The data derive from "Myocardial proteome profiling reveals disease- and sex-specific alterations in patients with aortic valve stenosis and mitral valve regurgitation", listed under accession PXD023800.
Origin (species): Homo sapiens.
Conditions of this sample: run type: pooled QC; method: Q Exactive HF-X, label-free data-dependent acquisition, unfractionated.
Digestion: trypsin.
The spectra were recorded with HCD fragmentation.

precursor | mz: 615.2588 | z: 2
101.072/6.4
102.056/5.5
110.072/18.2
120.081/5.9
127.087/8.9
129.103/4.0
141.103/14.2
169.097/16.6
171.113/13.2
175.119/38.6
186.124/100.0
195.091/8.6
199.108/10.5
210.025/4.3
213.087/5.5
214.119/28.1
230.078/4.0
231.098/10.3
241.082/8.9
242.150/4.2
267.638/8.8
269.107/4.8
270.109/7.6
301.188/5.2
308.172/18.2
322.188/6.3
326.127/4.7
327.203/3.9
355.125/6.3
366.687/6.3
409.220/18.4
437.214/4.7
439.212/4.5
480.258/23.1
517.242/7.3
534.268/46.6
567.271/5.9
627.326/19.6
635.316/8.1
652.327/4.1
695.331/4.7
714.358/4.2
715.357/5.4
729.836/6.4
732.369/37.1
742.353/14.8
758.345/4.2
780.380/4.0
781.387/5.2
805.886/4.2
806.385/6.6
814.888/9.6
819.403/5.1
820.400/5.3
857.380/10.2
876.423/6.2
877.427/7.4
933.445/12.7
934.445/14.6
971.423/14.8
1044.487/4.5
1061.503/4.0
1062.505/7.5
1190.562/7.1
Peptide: EENDDFASFR
Match confidence: 99%
Precursor error: +2.8 ppm | Share of listed intensity explained: 25% | Bond coverage: 8 of 9 | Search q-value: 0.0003 | From protein: Histidine-rich glycoprotein (HRG, P04196) | Position in protein: 167-176 | Precursor neutral mass: 1228.503 Da | Stretches of unproven order: none
Ion assignments:
a_1: 102.056
F immonium: 120.081
y_1: 175.119
a_2: 231.098
b_2-H2O: 241.082
y_2: 322.188
b_3-H2O: 355.125
y_3: 409.220
y_4: 480.258
y_5: 627.326
y_6: 742.353
y_7: 857.380
y_8: 971.423
Looks chimeric with: NVLGHMQQGGSPTPFDR (3+), giving b_2 214.119, b_3 327.203, y_3 437.214, y_4 534.268, y_5 635.316, b_6 652.327, y_6 732.369, b_7 780.380, y_7 819.403, y_8 876.423, y_9 933.445, y_10 1061.503